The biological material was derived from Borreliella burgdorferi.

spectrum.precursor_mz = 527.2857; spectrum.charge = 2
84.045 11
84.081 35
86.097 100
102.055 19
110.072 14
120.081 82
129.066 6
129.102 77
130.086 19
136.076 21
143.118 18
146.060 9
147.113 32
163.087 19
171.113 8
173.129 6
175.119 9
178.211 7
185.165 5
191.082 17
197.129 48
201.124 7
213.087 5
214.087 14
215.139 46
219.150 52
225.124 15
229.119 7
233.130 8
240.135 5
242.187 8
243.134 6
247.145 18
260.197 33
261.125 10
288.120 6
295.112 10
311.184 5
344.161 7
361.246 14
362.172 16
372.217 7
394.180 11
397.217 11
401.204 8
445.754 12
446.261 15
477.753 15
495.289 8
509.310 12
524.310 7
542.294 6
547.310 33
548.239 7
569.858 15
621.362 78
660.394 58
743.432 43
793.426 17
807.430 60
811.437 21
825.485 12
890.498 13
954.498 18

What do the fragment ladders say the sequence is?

Charge 2+ and m/z 527.2857 put the neutral mass of the precursor at 1052.557 Da.

The y ladder begins at 19.018 (water plus a proton) and is read from the C-terminus:
y1 147.113: +128.095 = K
y2 260.197: +113.084 = L/I
y 446.261: +186.064 = a gap (could be W, or A + D, or E + G, in either order)
y 547.310: +101.049 = T
y 660.394: +113.084 = L/I
y 807.430: +147.036 = M(+15.99)
y 954.498: +147.068 = F
From the last y ion to the intact peptide (MH+): 99.07 = V

Reading from the N-terminal end, the b series starts at a proton (1.007):
b2 247.145: +246.138 = a gap (could be F + V, in either order)
b3 394.180: +147.035 = M(+15.99)

Sequence with mass gaps: VFM[Oxidation]LT<186.064>LK. Mass does not tell L from I, so L stands for either.

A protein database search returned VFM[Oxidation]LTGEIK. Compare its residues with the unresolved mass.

- GE: calculated 186.064, observed 186.064
The peptide's calculated mass is 1052.558 Da.

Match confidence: very high
Fragment ions: 84.045 [E-H2O immonium], 84.081 [K-NH3 immonium], 86.097 [L/I immonium], 102.055 [E immonium], 120.081 [F immonium], 129.102 [y1-H2O], 130.086 [y1-NH3], 147.113 [y1], 197.129 [int. LT-H2O], 215.139 [int. LT], 219.150 [a2], 225.124 [int. EI-H2O], 233.130 [int. M[Oxidation]L-CO], 242.187 [y2-H2O], 243.134 [int. EI], 247.145 [b2], 260.197 [y2], 261.125 [int. M[Oxidation]L], 288.120 [int. TGE], 295.112 [int. FM[Oxidation]], 344.161 [int. M[Oxidation]LT-H2O], 362.172 [int. M[Oxidation]LT], 372.217 [y3-NH3], 394.180 [b3], 401.204 [int. LTGE], 445.754 [y8-CH4SO^2], 446.261 [y4], 477.753 [y8^2], 495.289 [parent-CH4SO^2], 547.310 [y5], 660.394 [y6], 743.432 [y7-CH4SO], 807.430 [y7], 890.498 [y8-CH4SO], 954.498 [y8]